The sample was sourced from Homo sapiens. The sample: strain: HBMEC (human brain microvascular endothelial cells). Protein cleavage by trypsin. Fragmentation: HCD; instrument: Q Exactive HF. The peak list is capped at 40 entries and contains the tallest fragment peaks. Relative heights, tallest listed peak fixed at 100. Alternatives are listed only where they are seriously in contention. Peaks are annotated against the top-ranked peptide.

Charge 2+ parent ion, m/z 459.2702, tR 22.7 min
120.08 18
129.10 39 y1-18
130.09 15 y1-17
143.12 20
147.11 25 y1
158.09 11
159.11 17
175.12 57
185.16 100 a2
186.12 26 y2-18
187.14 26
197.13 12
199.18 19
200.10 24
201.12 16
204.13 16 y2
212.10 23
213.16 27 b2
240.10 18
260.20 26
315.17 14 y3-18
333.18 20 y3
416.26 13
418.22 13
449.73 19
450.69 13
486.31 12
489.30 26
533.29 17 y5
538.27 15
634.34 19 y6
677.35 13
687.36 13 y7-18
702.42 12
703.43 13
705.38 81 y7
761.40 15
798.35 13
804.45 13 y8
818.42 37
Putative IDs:
1. LVATSLEGK, 0.99
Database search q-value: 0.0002; Source protein: Dynein axonemal assembly factor 10 (DNAAF10, Q96MX6); Location: 227-235; Measured neutral mass: 916.526 Da; Order not shown by the fragments: S5-L6